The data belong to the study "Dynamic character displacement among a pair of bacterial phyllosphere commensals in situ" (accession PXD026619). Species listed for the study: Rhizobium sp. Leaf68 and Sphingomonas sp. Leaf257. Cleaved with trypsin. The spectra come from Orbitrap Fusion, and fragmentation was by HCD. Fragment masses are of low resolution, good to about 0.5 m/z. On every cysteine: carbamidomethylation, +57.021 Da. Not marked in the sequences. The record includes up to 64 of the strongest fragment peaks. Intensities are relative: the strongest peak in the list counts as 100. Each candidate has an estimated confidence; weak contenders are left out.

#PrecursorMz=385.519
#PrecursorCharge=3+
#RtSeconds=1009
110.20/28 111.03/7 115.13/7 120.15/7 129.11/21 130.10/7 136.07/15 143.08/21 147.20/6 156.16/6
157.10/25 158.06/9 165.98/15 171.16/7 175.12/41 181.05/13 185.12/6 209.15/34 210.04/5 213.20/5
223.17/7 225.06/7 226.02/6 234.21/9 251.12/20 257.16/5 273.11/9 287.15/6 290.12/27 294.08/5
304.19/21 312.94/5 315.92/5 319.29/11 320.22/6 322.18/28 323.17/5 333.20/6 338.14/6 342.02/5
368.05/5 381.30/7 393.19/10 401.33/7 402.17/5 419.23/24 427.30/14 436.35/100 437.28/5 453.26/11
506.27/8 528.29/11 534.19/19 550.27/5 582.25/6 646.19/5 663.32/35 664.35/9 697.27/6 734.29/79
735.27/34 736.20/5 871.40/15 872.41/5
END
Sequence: VAIHAEDEDR
Match confidence: high
Mods: none | Formula: C47H75N15O19 | Calculated mass: 1153.5364 Da | Share of listed intensity explained: 56% | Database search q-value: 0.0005
What each peak is: 436.35 y7²⁺; 734.29 y6; 175.12 y1; 663.32 y5; 735.27 y6 isotope; 110.20 imm. H; 290.12 y2; 157.10 y1-H2O; 419.23 y3; 143.08 a2; 534.19 y4; 871.40 y7; 427.30 y7-H2O²⁺; 528.29 y9²⁺; 273.11 y2-NH3; 664.35 y5 isotope; 171.16 b2; 646.19 y5-NH3; 872.41 y7 isotope